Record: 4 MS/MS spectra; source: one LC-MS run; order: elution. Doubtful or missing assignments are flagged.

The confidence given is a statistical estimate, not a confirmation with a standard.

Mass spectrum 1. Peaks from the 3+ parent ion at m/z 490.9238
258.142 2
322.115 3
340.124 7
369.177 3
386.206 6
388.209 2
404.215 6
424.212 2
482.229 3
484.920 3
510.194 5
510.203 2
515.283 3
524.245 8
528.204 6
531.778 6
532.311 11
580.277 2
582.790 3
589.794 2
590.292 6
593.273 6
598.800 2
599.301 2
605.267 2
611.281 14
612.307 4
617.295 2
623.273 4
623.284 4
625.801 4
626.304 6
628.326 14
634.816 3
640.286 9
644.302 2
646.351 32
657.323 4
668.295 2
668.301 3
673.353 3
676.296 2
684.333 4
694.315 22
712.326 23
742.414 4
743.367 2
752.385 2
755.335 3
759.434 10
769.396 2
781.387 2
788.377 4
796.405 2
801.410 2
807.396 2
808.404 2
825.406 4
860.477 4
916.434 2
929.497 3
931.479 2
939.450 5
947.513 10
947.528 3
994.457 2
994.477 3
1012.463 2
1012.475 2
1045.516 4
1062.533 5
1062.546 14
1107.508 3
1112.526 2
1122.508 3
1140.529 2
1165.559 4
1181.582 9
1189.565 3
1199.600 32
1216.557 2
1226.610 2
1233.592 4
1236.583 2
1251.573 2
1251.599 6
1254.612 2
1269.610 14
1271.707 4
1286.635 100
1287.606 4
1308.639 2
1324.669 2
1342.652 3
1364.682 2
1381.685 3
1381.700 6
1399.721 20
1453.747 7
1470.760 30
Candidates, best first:
- ALSHDSTLNKEQK 99%
Monoisotopic mass: 1469.7474 Da; Bonds covered: 12 of 12; Measured neutral mass: 1469.750 Da
Assignments: y3 at 404.215, y4 at 532.311, y5 at 646.351, y6 at 759.434, y7 at 860.477, y8 at 947.513, y9 at 1062.546, y9(2+) at 531.778, y10 at 1199.600, y11 at 1286.635, y12 at 1399.721, b5 at 524.245, b6 at 611.281, b7 at 712.326, b8 at 825.406, b9 at 939.450, b11(2+) at 598.800, b12 at 1324.669, y2-NH3 at 258.142, y3-H2O at 386.206, y4-NH3 at 515.283, y6-NH3 at 742.414, y8-H2O at 929.497, y9-NH3 at 1045.516, y10-H2O at 1181.582, y11-NH3 at 1269.610, y11-H2O(2+) at 634.816, y12-H2O at 1381.700, b6-H2O at 593.273, b7-H2O at 694.315, b8-H2O at 807.396, b11-H2O(2+) at 589.794, b11-NH3(2+) at 590.292, a7 at 684.333, prec-H2O(3+) at 484.920, prec at 1470.760, internal SHD-H2O at 322.115, internal SHD at 340.124, b11(2+) iso1 at 599.301, b8-H2O iso1 at 808.404

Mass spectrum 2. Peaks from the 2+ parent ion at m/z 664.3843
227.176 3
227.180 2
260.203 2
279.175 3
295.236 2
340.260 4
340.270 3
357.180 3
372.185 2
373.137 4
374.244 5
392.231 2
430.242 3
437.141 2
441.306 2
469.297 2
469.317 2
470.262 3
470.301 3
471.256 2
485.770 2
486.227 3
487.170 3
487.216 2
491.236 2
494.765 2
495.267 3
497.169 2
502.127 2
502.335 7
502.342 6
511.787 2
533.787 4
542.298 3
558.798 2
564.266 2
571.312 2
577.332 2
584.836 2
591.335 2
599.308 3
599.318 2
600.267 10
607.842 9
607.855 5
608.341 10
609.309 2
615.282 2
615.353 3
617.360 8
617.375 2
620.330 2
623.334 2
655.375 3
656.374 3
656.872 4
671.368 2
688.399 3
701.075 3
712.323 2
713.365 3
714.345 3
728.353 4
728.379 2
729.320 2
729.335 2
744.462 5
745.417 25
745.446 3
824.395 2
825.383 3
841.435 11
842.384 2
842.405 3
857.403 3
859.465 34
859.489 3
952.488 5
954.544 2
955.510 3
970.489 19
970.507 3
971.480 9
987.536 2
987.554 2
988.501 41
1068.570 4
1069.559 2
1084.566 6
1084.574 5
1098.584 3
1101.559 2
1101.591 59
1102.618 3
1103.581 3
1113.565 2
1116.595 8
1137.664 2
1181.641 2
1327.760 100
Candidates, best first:
- LLIENGADKNIK 99%
Monoisotopic mass: 1326.7507 Da; Bonds covered: 11 of 11; Source protein: Ankyrin repeat domain-containing protein (D1632_07940, A0A3M7LDF2); Organism: Chryseobacterium nematophagum; Measured neutral mass: 1326.754 Da
Assignments: y3 at 374.244, y4 at 502.335, y5 at 617.360, y6 at 688.399, y7 at 745.417, y8 at 859.465, y8(2+) at 430.242, y9 at 988.501, y9(2+) at 494.765, y10 at 1101.591, y11(2+) at 607.842, b2 at 227.176, b3 at 340.260, b4 at 469.297, b9 at 954.544, b10 at 1068.570, b11 at 1181.641, b11(2+) at 591.335, y6-NH3 at 671.368, y7-NH3 at 728.379, y9-H2O at 970.489, y9-NH3 at 971.480, y10-NH3 at 1084.566, y10-H2O(2+) at 542.298, y11-NH3(2+) at 599.318, b6-NH3 at 623.334, a4 at 441.306, prec-H2O(2+) at 655.375, prec at 1327.760, internal IEN at 357.180, internal GADK at 372.185, internal LIEN at 470.262, internal DKNI at 471.256, y9(2+) iso1 at 495.267, y11(2+) iso1 at 608.341

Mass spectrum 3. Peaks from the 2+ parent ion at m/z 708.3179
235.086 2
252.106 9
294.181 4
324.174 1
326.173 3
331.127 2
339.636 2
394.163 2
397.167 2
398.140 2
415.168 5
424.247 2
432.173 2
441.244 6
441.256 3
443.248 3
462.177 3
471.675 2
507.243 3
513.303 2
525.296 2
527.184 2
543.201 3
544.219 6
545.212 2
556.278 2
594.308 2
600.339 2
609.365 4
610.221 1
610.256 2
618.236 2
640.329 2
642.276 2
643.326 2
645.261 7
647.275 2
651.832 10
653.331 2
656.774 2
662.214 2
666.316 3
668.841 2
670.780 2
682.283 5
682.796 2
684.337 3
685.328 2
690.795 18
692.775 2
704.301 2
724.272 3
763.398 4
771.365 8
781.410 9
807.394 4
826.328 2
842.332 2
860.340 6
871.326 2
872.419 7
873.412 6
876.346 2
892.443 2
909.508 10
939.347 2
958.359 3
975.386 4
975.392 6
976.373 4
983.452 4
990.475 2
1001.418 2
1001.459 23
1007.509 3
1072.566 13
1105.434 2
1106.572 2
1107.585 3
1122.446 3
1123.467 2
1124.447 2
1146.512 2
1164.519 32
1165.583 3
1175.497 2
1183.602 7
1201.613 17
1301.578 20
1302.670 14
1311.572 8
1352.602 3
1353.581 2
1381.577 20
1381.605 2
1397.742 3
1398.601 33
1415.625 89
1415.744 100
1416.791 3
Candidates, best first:
- NHYETSQDFFK 99%
Monoisotopic mass: 1414.6153 Da; Bonds covered: 9 of 10; Source protein: Methionine--tRNA ligase (metG, A0A3M7LAG3); Organism: Chryseobacterium nematophagum; Measured neutral mass: 1414.621 Da
Assignments: y2 at 294.181, y3 at 441.244, y4 at 556.278, y5 at 684.337, y6 at 771.365, y7 at 872.419, y8 at 1001.459, y9 at 1164.519, y10 at 1301.578, b2 at 252.106, b3 at 415.168, b4 at 544.219, b5 at 645.261, b7 at 860.340, b8 at 975.386, b9 at 1122.446, y5-H2O at 666.316, y8-H2O at 983.452, y9-H2O at 1146.512, y10-H2O(2+) at 642.276, b2-NH3 at 235.086, b3-H2O at 397.167, b3-NH3 at 398.140, b4-NH3 at 527.184, b7-H2O at 842.332, b8-NH3 at 958.359, b9-NH3 at 1105.434, prec at 1415.625, internal SQD at 331.127, internal YET at 394.163, internal TSQD at 432.173
Likely also present: ITEYKGDLSVYK, 2+, precursor 708.38. Ions: b4 at 507.243, y7 at 781.410, y8 at 909.508, b9 at 1007.509, y9 at 1072.566, b10 at 1106.572, y10 at 1201.613

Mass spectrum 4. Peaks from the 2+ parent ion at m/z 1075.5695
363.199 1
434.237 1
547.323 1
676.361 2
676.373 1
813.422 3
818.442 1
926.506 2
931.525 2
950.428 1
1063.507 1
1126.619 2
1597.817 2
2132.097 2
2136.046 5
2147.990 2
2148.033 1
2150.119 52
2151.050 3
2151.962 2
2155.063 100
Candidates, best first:
- ALKNDYLIGVITGGNDEMVK 60%
Measured neutral mass: 2149.124 Da
Assignments: y9 at 950.428, y10 at 1063.507, b7 at 818.442, b8 at 931.525, prec at 2150.119

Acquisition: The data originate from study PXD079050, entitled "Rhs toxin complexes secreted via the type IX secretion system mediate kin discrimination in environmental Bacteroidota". The sample is from Chryseobacterium nematophagum. Recorded for this sample: material: culture supernatant (secreted proteins); genotype: wild type; time: overnight culture; extract: TCA precipitation. Proteins were digested with trypsin. Recorded on timsTOF HT.